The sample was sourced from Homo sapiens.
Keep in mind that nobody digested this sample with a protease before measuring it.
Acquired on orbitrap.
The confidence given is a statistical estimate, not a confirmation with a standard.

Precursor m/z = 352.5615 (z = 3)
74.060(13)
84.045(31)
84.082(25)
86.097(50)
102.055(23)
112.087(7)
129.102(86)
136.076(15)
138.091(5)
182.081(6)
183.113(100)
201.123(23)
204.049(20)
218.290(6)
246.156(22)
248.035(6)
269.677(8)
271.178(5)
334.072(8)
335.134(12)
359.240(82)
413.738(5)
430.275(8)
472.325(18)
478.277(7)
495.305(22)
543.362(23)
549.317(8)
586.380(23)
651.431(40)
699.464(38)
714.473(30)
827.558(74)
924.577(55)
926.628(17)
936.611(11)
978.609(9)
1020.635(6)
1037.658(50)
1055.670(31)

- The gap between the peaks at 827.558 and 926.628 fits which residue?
  The separation is 99.070, consistent with valine (V) at residue mass 99.068.

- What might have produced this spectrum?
  EVKRAIARL (prob. 0.99)

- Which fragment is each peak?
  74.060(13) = none
84.045(31) = imm(E-H2O)
84.082(25) = imm(K-NH3)
86.097(50) = imm(L/I)
102.055(23) = a1
112.087(7) = imm(R-NH3)
129.102(86) = none
136.076(15) = none
138.091(5) = none
182.081(6) = none
183.113(100) = none
201.123(23) = a2
204.049(20) = none
218.290(6) = none
246.156(22) = none
248.035(6) = none
269.677(8) = none
271.178(5) = y2-NH3
334.072(8) = none
335.134(12) = none
359.240(82) = y3
413.738(5) = none
430.275(8) = none
472.325(18) = y4
478.277(7) = none
495.305(22) = b4-H2O
543.362(23) = y5
549.317(8) = none
586.380(23) = none
651.431(40) = none
699.464(38) = y6
714.473(30) = none
827.558(74) = y7
924.577(55) = b8
926.628(17) = y8
936.611(11) = none
978.609(9) = none
1020.635(6) = none
1037.658(50) = none
1055.670(31) = prec

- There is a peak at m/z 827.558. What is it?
  The signal at m/z 827.558 corresponds to y7, namely the last 7 residues (KRAIARL), charge 1+.